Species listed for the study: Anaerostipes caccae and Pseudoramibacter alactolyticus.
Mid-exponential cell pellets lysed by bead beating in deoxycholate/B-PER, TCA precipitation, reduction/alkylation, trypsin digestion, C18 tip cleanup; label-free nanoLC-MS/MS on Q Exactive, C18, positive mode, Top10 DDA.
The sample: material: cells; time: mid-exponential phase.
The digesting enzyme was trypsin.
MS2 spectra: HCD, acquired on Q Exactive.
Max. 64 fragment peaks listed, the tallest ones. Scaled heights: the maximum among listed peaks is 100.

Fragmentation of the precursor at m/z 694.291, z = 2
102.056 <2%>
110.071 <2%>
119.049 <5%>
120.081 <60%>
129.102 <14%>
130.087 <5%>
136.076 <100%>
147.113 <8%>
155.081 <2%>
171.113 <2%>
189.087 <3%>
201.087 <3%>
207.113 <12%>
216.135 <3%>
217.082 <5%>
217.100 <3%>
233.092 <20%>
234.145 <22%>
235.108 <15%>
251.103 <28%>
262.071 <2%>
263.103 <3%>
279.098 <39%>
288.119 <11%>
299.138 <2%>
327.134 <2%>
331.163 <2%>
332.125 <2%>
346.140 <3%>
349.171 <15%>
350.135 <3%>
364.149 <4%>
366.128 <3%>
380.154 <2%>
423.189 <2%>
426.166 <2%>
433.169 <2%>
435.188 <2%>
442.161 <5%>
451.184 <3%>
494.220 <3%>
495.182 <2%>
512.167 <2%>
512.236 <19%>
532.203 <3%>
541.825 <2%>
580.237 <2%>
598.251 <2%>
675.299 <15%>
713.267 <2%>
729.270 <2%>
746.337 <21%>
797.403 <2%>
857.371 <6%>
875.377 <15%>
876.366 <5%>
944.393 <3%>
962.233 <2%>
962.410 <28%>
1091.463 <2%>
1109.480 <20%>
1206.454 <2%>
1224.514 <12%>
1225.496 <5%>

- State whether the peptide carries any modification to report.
  No modifications to list.

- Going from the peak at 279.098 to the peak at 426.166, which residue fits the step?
  gap=147.068; residue=phenylalanine (F); residue mass=147.068

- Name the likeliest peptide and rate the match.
    YDFSEAYYDSK	0.99

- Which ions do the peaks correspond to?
  Imm-E at 102.056, Imm-F at 120.081, y1-H2O at 129.102, y1-NH3 at 130.087, Imm-Y at 136.076, y1 at 147.113, internal SE-CO at 189.087, internal EA at 201.087, internal FS-CO at 207.113, y2-H2O at 216.135, internal SE at 217.082, y2 at 234.145, internal FS at 235.108, a2 at 251.103, internal DF at 263.103, b2 at 279.098, internal SEA at 288.119, internal YY-CO at 299.138, internal YY at 327.134, y3-H2O at 331.163, internal DFS-H2O at 332.125, internal FSE-H2O at 346.140, y3 at 349.171, internal DFS at 350.135, internal FSE at 364.149, internal YDS at 366.128, b3 at 426.166, internal FSEA at 435.188, internal YYD at 442.161, internal SEAY at 451.184, y4-H2O at 494.220, y4 at 512.236, y5 at 675.299, y6 at 746.337, y7-H2O at 857.371, y7 at 875.377, y8-H2O at 944.393, y8 at 962.410, y9-H2O at 1091.463, y9 at 1109.480, y10 at 1224.514

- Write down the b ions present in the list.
  b2 and b3.